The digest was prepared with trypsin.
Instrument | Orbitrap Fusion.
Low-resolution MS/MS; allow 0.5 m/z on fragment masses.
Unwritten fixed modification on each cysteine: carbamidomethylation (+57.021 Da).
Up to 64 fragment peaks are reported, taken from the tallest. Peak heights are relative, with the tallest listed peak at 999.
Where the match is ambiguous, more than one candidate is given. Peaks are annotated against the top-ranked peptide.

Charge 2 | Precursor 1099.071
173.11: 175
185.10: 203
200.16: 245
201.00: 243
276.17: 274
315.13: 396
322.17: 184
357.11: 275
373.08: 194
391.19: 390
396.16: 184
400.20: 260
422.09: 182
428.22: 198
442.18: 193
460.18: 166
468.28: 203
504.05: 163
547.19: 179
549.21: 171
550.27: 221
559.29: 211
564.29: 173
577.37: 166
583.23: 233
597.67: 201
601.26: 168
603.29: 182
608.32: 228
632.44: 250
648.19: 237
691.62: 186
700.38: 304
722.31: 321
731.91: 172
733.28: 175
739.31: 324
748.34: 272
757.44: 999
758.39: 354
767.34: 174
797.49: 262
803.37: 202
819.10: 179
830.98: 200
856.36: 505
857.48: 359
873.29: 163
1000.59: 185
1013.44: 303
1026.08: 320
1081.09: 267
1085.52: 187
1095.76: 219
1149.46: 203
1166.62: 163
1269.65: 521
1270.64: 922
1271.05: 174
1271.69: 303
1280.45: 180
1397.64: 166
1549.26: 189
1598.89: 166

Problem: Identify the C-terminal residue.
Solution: It is lysine (K).

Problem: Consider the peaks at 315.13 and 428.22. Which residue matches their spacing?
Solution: Taking the difference yields 113.09, in agreement with leucine or isoleucine (L/I), residue mass 113.08.

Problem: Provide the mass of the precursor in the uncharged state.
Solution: In daltons, 2196.127, from (m/z − 1.00728) × 2.

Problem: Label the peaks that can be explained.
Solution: 276.17 -> y(2) +EK; 391.19 -> y(3) +D; 603.29 -> y(5) +VI; 700.38 -> y(6) +P; 757.44 -> y(7) +G; 856.36 -> y(8) +V; 1085.52 -> y(10) +TQ; 1269.65 -> y(12) +PS; 1397.64 -> y(13) +K; 315.13 -> b(3) +SLN; 428.22 -> b(4) +I; 1026.08 -> b(20)^2; 373.08 -> y(3)-H2O; 468.28 -> b(5)-NH3; 583.23 -> b(6)-NH3; 173.11 -> a(2); 400.20 -> a(4); 758.39 -> y(7) isotope; 857.48 -> y(8) isotope

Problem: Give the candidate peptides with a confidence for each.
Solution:
- SLNIGDAEKPSTQVGPVIDEK (prob. 0.99)

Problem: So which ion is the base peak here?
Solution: You are looking at y(7) at m/z 757.44, which corresponds to the last 7 residues (GPVIDEK), charge 1+.

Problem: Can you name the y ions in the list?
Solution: y2, y3, y5, y6, y7, y8, y10, y12 and y13.

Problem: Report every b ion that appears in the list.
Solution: b3, b4 and b20.

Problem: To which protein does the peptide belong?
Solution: L-glutamate gamma-semialdehyde dehydrogenase (Tery_3446, Q10YY5), residues 812 to 832.